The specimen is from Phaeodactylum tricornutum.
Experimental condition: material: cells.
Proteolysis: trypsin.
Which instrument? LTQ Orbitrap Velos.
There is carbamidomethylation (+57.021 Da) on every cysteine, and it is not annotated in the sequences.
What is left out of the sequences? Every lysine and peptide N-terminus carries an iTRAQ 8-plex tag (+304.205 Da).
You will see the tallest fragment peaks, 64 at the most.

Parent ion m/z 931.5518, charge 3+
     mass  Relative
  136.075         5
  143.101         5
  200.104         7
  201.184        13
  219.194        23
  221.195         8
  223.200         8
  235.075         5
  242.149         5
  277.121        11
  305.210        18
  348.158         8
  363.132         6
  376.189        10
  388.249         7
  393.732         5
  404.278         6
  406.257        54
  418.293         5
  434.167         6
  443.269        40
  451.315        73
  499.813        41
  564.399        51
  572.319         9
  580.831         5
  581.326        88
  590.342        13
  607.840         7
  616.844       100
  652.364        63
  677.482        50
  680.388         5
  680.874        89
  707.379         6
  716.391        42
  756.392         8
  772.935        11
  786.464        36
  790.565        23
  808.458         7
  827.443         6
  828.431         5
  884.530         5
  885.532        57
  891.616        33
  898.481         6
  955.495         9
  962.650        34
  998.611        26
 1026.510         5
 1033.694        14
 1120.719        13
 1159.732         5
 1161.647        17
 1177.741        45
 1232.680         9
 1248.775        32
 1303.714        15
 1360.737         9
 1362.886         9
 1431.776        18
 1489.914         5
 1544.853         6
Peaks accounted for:
  200.104 internal AAG
  235.075 internal M[Dioxidation]A
  242.149 internal GAL
  277.121 internal LM[Dioxidation]
  305.210 intact tag
  348.158 internal LM[Dioxidation]A
  363.132 internal M[Dioxidation]AAG
  376.189 internal VLM[Dioxidation]
  406.257 b1
  451.315 y1
  564.399 y2
  590.342 b3
  677.482 y3
  786.464 b5
  790.565 y4
  885.532 b6
  891.616 y5
  962.650 y6
  998.611 b7
  1033.694 y7
  1120.719 y8
  1159.732 y9-H2O
  1161.647 b8
  1177.741 y9
  1232.680 b9
  1248.775 y10
  1303.714 b10
  1360.737 b11
  1431.776 b12
  1489.914 y13
  1544.853 b13
Sequence: TPSPVVLM[Dioxidation]AAGALAGSAATLLLK
Certainty: fairly confident
Modified residues: dioxidation on M8
Molecular formula: C111[13C]14H218N30[15N]2O36S
Mass error: -0.2 ppm
Share of listed intensity explained: 52%
Bond coverage: 20 of 22
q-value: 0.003
Precursor neutral mass: 2791.634 Da